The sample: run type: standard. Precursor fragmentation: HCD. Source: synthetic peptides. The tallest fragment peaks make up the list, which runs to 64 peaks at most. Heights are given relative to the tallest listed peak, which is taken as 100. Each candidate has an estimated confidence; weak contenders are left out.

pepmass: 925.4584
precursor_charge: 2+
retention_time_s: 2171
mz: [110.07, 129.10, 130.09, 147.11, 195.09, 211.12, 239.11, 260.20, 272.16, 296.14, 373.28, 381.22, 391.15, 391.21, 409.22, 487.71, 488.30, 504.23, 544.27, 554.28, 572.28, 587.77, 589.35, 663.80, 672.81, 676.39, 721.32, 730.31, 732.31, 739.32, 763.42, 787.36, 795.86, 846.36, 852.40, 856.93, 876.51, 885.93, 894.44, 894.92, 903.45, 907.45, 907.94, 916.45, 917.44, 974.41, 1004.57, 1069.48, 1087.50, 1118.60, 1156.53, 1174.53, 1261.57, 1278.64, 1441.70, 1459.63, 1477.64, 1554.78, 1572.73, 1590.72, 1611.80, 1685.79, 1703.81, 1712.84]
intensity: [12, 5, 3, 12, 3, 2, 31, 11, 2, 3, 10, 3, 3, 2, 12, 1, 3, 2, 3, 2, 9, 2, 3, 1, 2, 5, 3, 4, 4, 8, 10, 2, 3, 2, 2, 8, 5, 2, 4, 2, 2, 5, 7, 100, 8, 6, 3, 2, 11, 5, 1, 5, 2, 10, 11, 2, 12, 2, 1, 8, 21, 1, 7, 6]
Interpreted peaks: 916.45: p-H2O++, 239.11: b2, 1611.80: y14, 1477.64: b13, 409.22: b4, 110.07: immonium H, 147.11: y1, 260.20: y2, 1441.70: y12, 1087.50: b9, 763.42: y7, 373.28: y3, 1278.64: y11, 572.28: b5, 1590.72: b14, 739.32: b13++, 856.93: y15++, 1703.81: b15, 974.41: b8, 1712.84: y15, 1174.53: b10, 1118.60: y10, 676.39: y6, 129.10: y1-H2O, 876.51: y8, 732.31: b6, 730.31: b13-H2O++, 381.22: a4, 488.30: y4, 795.86: b14++, 391.15: internal-SSTD, 130.09: y1-NH3, 1004.57: y9, 296.14: b3, 589.35: y5, 846.36: b7, 587.77: b10++, 211.12: a2, 1261.57: b11, 852.40: b15++, 1459.63: b13-H2O, 1554.78: y13, 1069.48: b9-H2O, 672.81: b12-H2O++, 272.16: internal-TGL, 391.21: b4-H2O, 1572.73: b14-H2O, 1685.79: b15-H2O, 1156.53: b10-H2O, 487.71: b8++
Ranked matches:
* HTGLYC[Carbamidomethyl]NQLSSTDLLK	near certain
Modified residues: carbamidomethylation on C6; Chemical formula: C79H128N22O27S; Precursor error: -0.9 ppm; Share of listed intensity explained: 89%; Backbone bonds with an ion: 15 of 15; Precursor neutral mass: 1848.902 Da; Stretches of unproven order: none